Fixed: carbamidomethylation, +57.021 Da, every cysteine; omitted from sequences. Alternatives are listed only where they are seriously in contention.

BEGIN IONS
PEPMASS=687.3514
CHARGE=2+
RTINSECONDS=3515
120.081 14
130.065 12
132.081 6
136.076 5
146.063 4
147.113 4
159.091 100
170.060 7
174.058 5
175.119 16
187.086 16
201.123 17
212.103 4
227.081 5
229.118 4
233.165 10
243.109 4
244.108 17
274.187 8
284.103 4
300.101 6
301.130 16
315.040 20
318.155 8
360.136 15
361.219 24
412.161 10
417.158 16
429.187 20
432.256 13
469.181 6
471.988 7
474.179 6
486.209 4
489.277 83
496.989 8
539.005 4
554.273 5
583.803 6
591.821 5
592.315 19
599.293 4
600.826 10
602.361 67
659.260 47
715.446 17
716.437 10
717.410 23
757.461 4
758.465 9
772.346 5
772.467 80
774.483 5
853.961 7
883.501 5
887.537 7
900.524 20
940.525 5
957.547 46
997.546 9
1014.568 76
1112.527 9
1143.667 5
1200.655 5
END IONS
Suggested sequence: (ac)-MWGGQGLLGASVR
Confidence in the match: 0.99
PTMs: acetylation on the N-terminus
Theoretical neutral mass: 1372.6922 Da
Bonds covered: 12 of 12
Organism: Homo sapiens
Precursor neutral mass: 1372.688 Da
Fragment ions:
- y(1), 175.119
- y(2), 274.187
- y(3), 361.219
- y(4), 432.256
- y(5), 489.277
- y(6), 602.361
- y(7), 715.446
- y(8), 772.467
- y(9), 900.524
- y(10), 957.547
- y(11), 1014.568
- y(12), 1200.655
- y(12)^2+, 600.826
- b(1), 174.058
- b(2), 360.136
- b(3), 417.158
- b(4), 474.179
- b(6), 659.260
- b(7), 772.346
- y(9)-NH3, 883.501
- y(10)-NH3, 940.525
- y(11)-NH3, 997.546
- y(12)-H2O^2+, 591.821
- y(12)-NH3^2+, 592.315
- a(1), 146.063
- int(GGQ), 243.109
- int(WG), 244.108
- int(WGG), 301.130
- int(WGGQ), 429.187
- immonium W, 159.091

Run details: Origin (species): Homo sapiens. Ions fragmented via HCD.